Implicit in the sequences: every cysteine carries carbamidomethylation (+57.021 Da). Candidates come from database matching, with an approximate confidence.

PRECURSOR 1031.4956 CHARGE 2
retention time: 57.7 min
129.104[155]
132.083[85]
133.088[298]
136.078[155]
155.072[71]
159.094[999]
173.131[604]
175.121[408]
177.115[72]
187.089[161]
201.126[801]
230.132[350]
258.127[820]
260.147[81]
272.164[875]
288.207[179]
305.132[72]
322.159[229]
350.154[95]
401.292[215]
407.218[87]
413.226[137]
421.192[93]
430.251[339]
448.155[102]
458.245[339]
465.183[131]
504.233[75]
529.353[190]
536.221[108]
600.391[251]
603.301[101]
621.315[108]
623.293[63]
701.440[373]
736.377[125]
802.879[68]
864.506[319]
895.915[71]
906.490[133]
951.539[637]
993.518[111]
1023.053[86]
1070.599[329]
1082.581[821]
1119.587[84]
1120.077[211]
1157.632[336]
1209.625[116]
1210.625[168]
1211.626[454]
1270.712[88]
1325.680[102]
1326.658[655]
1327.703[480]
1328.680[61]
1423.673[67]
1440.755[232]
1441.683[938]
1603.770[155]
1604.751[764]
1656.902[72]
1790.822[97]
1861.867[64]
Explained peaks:
- y1+, 175.121
- y2+, 288.207
- y3+, 401.292
- y4+, 529.353
- y5+, 600.391
- y6+, 701.440
- y7+, 864.506
- y8+, 951.539
- y9+, 1082.581
- y10+, 1211.626
- y11+, 1326.658
- y12+, 1441.683
- y13+, 1604.751
- y13++, 802.879
- y14+, 1790.822
- y14++, 895.915
- y15+, 1861.867
- b2+, 201.126
- b3+, 272.164
- b4+, 458.245
- b5+, 621.315
- y12-H2O+, 1423.673
- b5-H2O+, 603.301
- a2+, 173.131
- a4+, 430.251
- int(AW-CO), 230.132
- int(AW), 258.127
- int(WY-CO), 322.159
- int(WY), 350.154
- int(AWY), 421.192
- int(WYD), 465.183
- int(AWYD), 536.221
- immonium Y, 136.078
- immonium W, 159.094
Leading candidate: TVAWYDN[Deamidated]EMSYTAQLIR
Confidence in the match: almost certain, 99%
Error: +12.3 ppm
Protein match: Glyceraldehyde-3-phosphate dehydrogenase (gap, A0A2R7ZY66)
Organism: Carnobacterium divergens
Order not fixed by the main ion series: T1-V2

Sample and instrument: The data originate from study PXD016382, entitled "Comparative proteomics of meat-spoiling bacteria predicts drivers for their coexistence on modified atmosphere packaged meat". Conditions of this sample: material: bacterial cells; medium: meat simulation medium; time: exponential growth phase. Digestion was done with trypsin. Mass spectrometer: Q Exactive HF-X. Fragmentation method: HCD.